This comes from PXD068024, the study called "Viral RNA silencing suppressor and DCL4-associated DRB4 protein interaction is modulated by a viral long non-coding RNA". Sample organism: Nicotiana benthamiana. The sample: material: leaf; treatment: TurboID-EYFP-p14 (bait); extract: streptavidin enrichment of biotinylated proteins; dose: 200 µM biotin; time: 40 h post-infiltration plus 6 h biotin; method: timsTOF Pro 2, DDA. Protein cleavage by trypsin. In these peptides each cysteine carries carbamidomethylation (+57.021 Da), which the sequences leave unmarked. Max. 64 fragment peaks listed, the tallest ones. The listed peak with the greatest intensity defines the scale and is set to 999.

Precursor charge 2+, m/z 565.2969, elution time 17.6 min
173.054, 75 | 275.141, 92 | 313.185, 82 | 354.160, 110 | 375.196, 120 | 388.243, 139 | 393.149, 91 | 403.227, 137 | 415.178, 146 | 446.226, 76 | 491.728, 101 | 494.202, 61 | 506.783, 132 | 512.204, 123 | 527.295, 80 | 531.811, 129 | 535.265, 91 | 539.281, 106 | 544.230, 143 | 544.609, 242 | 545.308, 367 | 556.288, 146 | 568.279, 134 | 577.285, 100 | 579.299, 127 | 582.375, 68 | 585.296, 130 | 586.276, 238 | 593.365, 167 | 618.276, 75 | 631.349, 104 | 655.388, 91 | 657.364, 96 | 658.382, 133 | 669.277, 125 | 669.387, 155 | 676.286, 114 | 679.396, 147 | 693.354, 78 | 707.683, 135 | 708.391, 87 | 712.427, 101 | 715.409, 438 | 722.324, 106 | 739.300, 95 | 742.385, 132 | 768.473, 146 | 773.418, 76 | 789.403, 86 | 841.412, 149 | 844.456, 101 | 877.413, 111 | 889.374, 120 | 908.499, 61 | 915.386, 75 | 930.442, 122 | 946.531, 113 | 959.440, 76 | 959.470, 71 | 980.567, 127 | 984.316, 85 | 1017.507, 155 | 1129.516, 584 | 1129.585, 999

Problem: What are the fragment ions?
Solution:
- y5+, 545.308
- y6+ +L, 658.382
- y7+ +G, 715.409
- y8+ +E, 844.456
- y9+ +D, 959.470
- b4+, 415.178
- b6+ +GL, 585.296
- y5-H2O+, 527.295
- p-H2O++, 556.288
- p+, 1129.585

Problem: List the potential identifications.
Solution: LGDEGLVVDGR
Posterior probability: 99%

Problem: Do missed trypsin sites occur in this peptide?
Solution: Zero missed sites.

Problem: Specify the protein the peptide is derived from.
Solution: RNA-binding protein 5 isoform X1 (LOC104249568, A0A1U7YQR6, Nicotiana sylvestris), residues 343 to 353; it is shared, with other genes numbering 2.